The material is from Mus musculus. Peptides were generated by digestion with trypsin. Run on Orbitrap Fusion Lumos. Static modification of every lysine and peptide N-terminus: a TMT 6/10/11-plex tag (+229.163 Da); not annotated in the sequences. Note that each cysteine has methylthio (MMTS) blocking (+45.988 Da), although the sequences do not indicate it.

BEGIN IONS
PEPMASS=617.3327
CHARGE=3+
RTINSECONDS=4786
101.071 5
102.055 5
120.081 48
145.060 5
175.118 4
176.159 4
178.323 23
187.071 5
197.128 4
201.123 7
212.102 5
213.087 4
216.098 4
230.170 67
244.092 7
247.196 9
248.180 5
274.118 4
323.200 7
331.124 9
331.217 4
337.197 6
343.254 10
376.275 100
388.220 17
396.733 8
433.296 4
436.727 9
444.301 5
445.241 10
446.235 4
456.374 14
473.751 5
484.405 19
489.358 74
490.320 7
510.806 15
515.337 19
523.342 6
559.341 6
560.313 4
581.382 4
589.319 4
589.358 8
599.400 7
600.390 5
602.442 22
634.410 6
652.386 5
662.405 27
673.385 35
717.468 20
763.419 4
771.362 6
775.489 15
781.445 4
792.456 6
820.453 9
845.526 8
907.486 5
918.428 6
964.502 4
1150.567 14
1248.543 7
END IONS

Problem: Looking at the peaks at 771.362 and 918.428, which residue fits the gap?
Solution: With a residue mass of 147.068, phenylalanine (F) matches the gap of 147.066.

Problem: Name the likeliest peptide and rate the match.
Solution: LFS(+79.97)NFSGADLLK
Confidence: firm
Competing matches: n/a

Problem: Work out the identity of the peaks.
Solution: y1 (376.275), y2 (489.358), y3 (602.442), y4 (717.468), y6 (845.526), b1 (343.254), b2 (490.320), b4 (771.362), b5 (918.428), b9 (1248.543), b3-H3PO4 (559.341), b4-H3PO4 (673.385), b5-H3PO4 (820.453), b6-H3PO4 (907.486), b7-H3PO4 (964.502), b9-H3PO4 (1150.567), int SG (145.060), int AD (187.071), int SGA (216.098), int GAD (244.092), int SGAD (331.124), imm F (120.081), intact tag (230.170)

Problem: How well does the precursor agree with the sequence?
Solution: Error in ppm: -1.6 (calculated m/z 617.3337).

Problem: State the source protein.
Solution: Upstream-binding protein 1 (Ubp1, Q811S7), residues 388 to 399.

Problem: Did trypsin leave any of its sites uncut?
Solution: None.